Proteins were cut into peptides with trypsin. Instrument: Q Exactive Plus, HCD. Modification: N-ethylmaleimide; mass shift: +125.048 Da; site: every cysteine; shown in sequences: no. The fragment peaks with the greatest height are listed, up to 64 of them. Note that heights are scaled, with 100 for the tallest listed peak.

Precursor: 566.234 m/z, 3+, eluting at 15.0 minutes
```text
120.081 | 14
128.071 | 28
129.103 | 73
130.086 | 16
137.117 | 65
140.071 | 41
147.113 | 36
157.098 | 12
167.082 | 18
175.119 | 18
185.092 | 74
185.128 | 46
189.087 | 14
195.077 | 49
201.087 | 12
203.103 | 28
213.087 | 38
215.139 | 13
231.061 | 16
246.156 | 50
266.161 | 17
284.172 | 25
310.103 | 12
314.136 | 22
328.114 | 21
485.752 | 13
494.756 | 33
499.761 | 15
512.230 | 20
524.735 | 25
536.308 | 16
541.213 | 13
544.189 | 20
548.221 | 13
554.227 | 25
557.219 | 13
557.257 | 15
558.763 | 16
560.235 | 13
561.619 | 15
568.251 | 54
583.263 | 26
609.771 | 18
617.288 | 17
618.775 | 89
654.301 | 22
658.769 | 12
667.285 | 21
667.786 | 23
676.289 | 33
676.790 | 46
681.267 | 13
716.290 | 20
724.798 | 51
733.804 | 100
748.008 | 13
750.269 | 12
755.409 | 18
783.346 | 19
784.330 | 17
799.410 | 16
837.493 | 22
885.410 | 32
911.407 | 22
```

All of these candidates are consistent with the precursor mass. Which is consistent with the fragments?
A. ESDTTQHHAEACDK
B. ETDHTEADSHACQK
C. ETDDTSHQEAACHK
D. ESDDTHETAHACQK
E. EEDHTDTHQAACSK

The peptide is ETDDTSHQEAACHK (C). Number of matched b and y ions: 2 for A, 4 for B, 13 for C, 2 for D and 2 for E.

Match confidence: almost certain
Ion assignments:
* 129.10 = y1-H2O
* 130.09 = y1-NH3
* 147.11 = y1
* 189.09 = int(TS)
* 201.09 = int(EA)
* 203.10 = a2
* 213.09 = b2-H2O
* 231.06 = int(DD)
* 266.16 = y2-H2O
* 284.17 = y2
* 328.11 = b3-H2O
* 512.23 = y3
* 524.74 = y8++
* 544.19 = b5-H2O
* 560.24 = p-H2O+++
* 568.25 = y9++
* 583.26 = y4
* 609.77 = y10-H2O++
* 618.78 = y10++
* 654.30 = y5
* 667.29 = y11-H2O++
* 667.79 = y11-H2O++ isotope
* 676.29 = y11++
* 676.79 = y11++ isotope
* 724.80 = y12-H2O++
* 733.80 = y12++
* 783.35 = y6
* 784.33 = y13++
* 911.41 = y7